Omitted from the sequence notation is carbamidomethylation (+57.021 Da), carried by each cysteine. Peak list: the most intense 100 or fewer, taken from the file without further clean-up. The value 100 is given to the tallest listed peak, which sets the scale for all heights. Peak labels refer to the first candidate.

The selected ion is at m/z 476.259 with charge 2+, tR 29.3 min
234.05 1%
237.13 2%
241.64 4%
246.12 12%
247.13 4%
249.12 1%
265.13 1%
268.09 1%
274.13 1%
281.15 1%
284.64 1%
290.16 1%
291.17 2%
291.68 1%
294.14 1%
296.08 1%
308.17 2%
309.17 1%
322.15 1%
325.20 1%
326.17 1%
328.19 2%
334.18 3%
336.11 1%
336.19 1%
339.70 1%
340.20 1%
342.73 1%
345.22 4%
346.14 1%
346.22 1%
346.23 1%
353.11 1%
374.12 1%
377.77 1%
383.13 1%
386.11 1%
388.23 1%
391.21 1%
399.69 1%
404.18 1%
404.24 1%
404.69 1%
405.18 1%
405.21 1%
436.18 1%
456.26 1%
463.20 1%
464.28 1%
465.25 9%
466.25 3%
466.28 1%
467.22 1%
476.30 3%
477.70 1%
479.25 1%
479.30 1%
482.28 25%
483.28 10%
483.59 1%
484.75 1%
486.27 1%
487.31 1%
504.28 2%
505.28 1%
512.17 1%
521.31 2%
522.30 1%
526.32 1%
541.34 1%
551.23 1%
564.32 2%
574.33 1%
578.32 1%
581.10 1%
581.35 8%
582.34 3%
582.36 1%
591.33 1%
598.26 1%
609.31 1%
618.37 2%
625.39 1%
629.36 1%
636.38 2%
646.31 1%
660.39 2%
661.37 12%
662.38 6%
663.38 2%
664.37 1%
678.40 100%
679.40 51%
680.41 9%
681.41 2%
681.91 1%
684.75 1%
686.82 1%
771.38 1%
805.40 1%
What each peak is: 345.22 = y3, 482.28 = y4, 241.64 = y4^2, 581.35 = y5, 291.17 = y5^2, 678.40 = y6, 339.70 = y6^2, 465.25 = y4-NH3, 564.32 = y5-NH3, 661.37 = y6-NH3, 646.31 = b6-H2O, 246.12 = a2, 237.13 = internal VH, 308.17 = internal HGI, 334.18 = internal PVH, 504.28 = internal PVHGI, 247.13 = a2 M+1, 291.68 = y5^2 M+1, 309.17 = internal HGI M+1, 340.20 = y6^2 M+1, 466.25 = y4-NH3 M+1, 483.28 = y4 M+1, 662.38 = y6-NH3 M+1, 663.38 = y6-NH3 M+2, 679.40 = y6 M+1, 680.41 = y6 M+2, 681.41 = y6 M+3
Call: CIPVHGIR
Estimated confidence: 0.98
Modifications: only the fixed ones
Chemical formula: C41H70N14O10S
Calculated monoisotopic mass: 950.5120 Da
Observed mass: 950.503 Da
Termini: one end was not made by the enzyme

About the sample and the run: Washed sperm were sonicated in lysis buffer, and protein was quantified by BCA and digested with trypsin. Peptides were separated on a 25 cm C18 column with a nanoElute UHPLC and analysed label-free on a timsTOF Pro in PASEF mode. Conditions of this sample: organism: Macaca fascicularis; material: sperm. Cleaved with trypsin. MS used: timsTOF Pro.